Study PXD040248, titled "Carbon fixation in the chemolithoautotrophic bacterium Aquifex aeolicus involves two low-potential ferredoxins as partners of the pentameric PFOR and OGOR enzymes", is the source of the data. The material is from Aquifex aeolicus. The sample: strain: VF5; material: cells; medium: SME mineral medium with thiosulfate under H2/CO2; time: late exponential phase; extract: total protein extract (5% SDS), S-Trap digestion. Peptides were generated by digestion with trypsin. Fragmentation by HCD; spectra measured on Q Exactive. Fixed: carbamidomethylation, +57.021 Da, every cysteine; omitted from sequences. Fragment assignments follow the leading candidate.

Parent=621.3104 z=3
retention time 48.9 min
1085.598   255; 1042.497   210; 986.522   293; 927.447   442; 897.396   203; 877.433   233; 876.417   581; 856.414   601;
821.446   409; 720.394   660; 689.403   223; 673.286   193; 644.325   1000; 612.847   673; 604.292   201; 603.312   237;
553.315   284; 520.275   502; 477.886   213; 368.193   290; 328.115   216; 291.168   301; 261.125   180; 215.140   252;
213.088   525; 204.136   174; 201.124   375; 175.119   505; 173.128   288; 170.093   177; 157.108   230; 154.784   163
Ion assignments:
ion	m/z
y2 +GK	204.136
y3 +S	291.168
y5 +TQ	520.275
y7 +VT	720.394
y8 +T	821.446
b6	644.325
b8 +PD	856.414
b9 +A	927.447
y6-H2O	603.312
y6-NH3	604.292
SI-CO internal	173.128
SI internal	201.124
DP internal	213.088
DPD internal	328.115
Call: KAESIDPDANTVTTQSGK (0.90)
Mods: none | Formula: C76H128N22O32 | Calculated mass: 1860.9065 Da | Intensity explained: 53% | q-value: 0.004 | Protein match: Sulfide-quinone reductase (sqr, O67931) | Order not shown by the fragments: K1-D6, P7-D8, V12-T13, T14-Q15, G17-K18